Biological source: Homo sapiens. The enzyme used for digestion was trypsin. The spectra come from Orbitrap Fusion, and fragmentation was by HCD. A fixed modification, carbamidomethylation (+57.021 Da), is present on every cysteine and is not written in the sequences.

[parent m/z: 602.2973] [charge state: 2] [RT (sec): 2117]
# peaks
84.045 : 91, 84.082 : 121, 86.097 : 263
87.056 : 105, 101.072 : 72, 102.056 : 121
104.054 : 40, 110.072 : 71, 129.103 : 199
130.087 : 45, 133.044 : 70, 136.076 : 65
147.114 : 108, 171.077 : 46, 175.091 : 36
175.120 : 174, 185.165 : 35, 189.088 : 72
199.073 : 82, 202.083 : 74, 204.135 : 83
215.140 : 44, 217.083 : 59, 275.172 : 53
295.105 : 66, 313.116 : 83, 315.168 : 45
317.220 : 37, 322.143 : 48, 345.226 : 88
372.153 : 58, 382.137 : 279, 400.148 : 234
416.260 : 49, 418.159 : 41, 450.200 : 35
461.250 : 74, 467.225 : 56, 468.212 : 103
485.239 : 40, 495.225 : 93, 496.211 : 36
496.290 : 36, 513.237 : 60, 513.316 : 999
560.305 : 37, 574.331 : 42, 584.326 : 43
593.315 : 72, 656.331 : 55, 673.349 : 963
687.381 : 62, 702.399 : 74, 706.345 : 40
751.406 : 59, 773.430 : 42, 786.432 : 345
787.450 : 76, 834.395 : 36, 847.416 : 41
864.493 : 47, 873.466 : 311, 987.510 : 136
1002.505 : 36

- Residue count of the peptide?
  Peptide length = 11 residues.

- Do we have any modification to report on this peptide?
  No modifications to list.

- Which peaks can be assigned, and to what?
  513.316 [y5] | 673.349 [y6] | 786.432 [y7] | 873.466 [y8] | 86.097 [immonium L/I] | 400.148 [b4-H2O] | 175.120 [y1] | 987.510 [y9] | 102.056 [a1] | 87.056 [immonium N] | 84.045 [immonium E-H2O] | 345.226 [y3] | 313.116 [b3-H2O] | 199.073 [b2-H2O] | 202.083 [int SN] | 189.088 [a2] | 133.044 [immonium C(cam)] | 513.237 [b5-H2O] | 217.083 [b2] | 416.260 [y4] | 315.168 [int NSL] | 418.159 [b4] | 496.290 [y5-NH3]

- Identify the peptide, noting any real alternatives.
  ESNSLCPAGIR (high, 99%)